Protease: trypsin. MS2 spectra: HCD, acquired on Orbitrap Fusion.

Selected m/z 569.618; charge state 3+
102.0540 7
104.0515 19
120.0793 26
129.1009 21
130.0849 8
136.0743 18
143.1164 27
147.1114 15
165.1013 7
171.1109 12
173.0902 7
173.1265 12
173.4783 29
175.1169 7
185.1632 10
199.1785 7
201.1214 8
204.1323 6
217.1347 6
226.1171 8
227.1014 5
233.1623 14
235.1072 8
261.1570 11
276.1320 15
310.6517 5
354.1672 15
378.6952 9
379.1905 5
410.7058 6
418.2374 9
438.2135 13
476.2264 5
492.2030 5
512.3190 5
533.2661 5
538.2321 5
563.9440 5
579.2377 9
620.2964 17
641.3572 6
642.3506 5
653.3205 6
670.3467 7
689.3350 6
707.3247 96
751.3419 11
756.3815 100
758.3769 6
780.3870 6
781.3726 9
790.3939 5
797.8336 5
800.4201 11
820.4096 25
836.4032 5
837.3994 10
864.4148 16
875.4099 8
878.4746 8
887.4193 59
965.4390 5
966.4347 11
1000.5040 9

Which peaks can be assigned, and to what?
y1 +K 147.1114, y3 +RD 418.2374, y4 +D 533.2661, y5 +S 620.2964, y5^2 310.6517, y6 +S 707.3247, y6^2 354.1672, y7 +L 820.4096, y7^2 410.7058, y8^2 +M 476.2264, b4 512.3190, b5 +E 641.3572, b6 +D 756.3815, b6^2 378.6952, b7 +M 887.4193, b8 +L 1000.5040, y1-H2O 129.1009, y1-NH3 130.0849, precursor-NH3^3 563.9440, LS-CO internal 173.1265, LS internal 201.1214, immonium E 102.0540, immonium M 104.0515

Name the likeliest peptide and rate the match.
IRELEDMLSSDRDK, probability 99%